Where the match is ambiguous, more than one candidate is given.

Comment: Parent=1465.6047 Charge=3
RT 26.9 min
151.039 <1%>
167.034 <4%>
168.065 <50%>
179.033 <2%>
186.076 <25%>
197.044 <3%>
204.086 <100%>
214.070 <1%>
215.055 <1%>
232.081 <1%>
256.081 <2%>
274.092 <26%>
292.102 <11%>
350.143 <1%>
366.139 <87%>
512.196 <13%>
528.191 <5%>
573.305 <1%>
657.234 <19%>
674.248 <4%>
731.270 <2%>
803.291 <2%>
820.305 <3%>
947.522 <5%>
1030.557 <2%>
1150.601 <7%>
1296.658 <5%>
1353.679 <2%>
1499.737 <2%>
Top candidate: no peptide assigned

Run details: Protein digestion was performed with trypsin. Frag. method: HCD.